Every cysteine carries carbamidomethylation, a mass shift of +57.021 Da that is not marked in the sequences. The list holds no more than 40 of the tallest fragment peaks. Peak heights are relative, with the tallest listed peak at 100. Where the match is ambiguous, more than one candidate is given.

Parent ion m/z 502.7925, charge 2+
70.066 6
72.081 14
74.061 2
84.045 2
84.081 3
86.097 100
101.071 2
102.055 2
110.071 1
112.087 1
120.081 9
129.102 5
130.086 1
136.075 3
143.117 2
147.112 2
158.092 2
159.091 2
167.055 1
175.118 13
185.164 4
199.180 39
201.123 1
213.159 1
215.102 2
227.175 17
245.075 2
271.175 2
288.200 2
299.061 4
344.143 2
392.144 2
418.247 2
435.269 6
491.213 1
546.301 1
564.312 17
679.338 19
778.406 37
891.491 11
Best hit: ILVDEFLR, 0.99
PTMs: none
Calculated monoisotopic mass: 1003.5702 Da
Intensity explained: 90%
Backbone bonds with an ion: 7 of 7
Taxon: Phaeodactylum tricornutum
Residues whose order the peaks leave open: none
Fragment ions:
| m/z | ion |
|---|---|
| 175.12 | y1 |
| 288.20 | y2 |
| 435.27 | y3 |
| 564.31 | y4 |
| 679.34 | y5 |
| 778.41 | y6 |
| 891.49 | y7 |
| 227.18 | b2 |
| 158.09 | y1-17 |
| 271.18 | y2-17 |
| 418.25 | y3-17 |
| 546.30 | y4-18 |
| 199.18 | a2 |
| 185.16 | int. LV-28 |
| 213.16 | int. LV |
| 215.10 | int. VD |
| 245.08 | int. DE |
| 344.14 | int. VDE |
| 392.14 | int. DEF |
| 491.21 | int. VDEF |
| 72.08 | imm V |
| 84.05 | imm E-18 |
| 86.10 | imm L/I |
| 102.06 | imm E |
| 112.09 | imm R-17 |
| 120.08 | imm F |

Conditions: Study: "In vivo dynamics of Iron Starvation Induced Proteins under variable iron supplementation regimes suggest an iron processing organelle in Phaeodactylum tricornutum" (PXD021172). The sample material stems from Phaeodactylum tricornutum. The sample was digested using trypsin. MS instrument: Q Exactive Plus.